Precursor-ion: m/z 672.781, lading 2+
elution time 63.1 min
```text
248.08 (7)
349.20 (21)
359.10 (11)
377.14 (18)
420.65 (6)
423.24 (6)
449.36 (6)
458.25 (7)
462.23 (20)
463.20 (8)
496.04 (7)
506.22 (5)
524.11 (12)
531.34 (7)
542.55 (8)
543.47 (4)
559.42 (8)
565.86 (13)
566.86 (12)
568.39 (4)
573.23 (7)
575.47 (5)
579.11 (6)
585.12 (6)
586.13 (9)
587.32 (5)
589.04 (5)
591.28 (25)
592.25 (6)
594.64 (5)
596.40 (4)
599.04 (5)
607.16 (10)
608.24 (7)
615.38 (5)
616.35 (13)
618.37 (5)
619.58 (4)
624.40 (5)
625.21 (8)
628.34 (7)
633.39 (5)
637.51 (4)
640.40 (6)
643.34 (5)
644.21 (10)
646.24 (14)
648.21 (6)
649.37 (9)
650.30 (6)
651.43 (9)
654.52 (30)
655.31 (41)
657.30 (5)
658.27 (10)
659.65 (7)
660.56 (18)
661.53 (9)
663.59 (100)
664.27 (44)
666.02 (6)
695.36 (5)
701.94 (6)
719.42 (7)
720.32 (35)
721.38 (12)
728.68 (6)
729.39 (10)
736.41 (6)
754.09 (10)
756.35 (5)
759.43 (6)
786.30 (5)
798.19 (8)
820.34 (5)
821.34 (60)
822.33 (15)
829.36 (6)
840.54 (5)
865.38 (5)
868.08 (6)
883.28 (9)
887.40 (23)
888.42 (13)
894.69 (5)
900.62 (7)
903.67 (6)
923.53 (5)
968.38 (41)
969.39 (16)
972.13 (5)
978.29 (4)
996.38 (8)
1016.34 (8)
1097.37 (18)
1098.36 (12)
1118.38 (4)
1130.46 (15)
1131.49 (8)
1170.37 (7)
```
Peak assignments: 663.59 [parent-H2O^2+]; 821.34 [y6]; 968.38 [y7]; 720.32 [y5]; 591.28 [y4]; 349.20 [y2 or a3]; 462.23 [y3]; 377.14 [b3]; 1097.37 [y8]; 969.39 [y7 iso1]; 822.33 [y6 iso1]; 524.11 [b4]; 1098.36 [y8 iso1]; 721.38 [y5 iso1]; 359.10 [b3-H2O]; 607.16 [b5-H2O]; 883.28 [b7]; 996.38 [b8]; 625.21 [b5]; 463.20 [y3 iso1]; 1170.37 [b9]; 573.23 [y4-H2O]; 248.08 [b2]; 592.25 [y4 iso1]; 865.38 [b7-H2O]; 506.22 [b4-H2O]; 978.29 [b8-H2O]
Candidate sequences: {"C[Carbamidomethyl]SEFTEEIC[Propionamide]R": 0.90}
Mods: carbamidomethylation on C1 and propionamide on C9 | Elemental formula: C54H85N15O21S2 | Matched intensity: 45% | Observed mass: 1343.547 Da | Order taken from the database: C1-S2

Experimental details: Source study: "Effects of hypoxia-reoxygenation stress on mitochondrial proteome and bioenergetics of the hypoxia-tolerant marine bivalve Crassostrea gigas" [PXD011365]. Organism(s): Magallana gigas. Conditions of this sample: material: gill mitochondria; extract: phosphoprotein-enriched mitochondrial proteins. Enzyme: trypsin. The peptide ions were fragmented by CID. MS2 resolution: low (0.5 m/z tolerance).